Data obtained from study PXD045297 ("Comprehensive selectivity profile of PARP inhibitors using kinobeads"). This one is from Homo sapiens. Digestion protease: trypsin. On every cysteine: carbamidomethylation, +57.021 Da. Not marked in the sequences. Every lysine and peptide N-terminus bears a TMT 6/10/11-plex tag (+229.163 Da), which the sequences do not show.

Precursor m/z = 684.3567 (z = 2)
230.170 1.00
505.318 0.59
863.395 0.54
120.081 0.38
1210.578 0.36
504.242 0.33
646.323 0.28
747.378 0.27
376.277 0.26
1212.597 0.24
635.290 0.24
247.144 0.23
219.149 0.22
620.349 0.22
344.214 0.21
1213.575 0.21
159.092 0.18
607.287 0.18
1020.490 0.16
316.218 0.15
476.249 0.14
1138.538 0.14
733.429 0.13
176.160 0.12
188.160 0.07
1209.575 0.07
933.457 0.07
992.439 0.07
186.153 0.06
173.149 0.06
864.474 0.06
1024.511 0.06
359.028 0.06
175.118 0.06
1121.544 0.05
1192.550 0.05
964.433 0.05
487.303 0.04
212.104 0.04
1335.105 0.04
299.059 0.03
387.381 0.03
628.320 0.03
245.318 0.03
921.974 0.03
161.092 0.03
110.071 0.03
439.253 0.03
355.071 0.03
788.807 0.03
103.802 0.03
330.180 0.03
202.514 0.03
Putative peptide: NCMLDEK (0.99)
Modified residues: only the fixed ones | Chemical formula: C51[13C]8H100N12[15N]2O18S2 | Calculated mass: 1366.6991 Da | Share of listed intensity explained: 52% | Backbone bonds with an ion: 6 of 6 | Species: Homo sapiens | Order taken from the database: none
Explained peaks: 230.17 = intact tag | 316.22 = a1 | 344.21 = b1 | 376.28 = y1 | 476.25 = a2 | 487.30 = y2-H2O | 504.24 = b2 | 505.32 = y2 | 607.29 = a3 | 620.35 = y3 | 635.29 = b3 | 733.43 = y4 | 863.40 = b5 | 864.47 = y5 | 992.44 = b6 | 1024.51 = y6